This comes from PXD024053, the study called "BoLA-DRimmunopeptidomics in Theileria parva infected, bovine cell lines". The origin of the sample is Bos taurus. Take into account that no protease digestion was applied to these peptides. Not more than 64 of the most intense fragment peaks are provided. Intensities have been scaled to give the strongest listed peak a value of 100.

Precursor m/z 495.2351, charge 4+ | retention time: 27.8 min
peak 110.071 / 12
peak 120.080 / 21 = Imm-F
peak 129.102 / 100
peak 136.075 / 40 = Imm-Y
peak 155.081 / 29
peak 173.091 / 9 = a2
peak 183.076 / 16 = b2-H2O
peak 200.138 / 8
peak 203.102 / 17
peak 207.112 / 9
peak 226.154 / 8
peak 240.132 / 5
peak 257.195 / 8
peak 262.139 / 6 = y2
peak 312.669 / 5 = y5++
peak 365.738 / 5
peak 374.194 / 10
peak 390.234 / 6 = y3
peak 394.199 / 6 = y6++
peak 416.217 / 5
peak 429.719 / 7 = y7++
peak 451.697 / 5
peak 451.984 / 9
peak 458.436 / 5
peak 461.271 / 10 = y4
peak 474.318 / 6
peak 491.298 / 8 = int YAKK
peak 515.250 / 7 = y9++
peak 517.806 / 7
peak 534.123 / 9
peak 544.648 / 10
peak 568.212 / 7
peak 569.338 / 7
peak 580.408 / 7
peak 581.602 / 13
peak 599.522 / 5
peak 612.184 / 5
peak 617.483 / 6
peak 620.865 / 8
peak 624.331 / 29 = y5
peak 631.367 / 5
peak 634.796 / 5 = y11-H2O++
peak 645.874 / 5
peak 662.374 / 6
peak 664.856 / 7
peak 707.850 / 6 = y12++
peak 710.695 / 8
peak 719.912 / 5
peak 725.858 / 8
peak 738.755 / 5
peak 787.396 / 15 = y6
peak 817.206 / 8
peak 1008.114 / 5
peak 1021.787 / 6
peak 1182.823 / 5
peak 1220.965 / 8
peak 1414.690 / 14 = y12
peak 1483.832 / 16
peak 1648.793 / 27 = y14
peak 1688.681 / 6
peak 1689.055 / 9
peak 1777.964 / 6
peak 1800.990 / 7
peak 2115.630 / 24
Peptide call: EAESFKEQGNAYYAKKD
Confidence: 0.99
Competing matches: n/a
Mods: none
Theoretical neutral mass: 1976.9116 Da
Explained intensity: 33%
Bond coverage: 9 of 16
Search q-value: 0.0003
Source protein: DnaJ homolog subfamily C member 7 (DNAJC7, F1N7H0)
Position in protein: 27-43
Species: Bos taurus
Observed mass: 1976.911 Da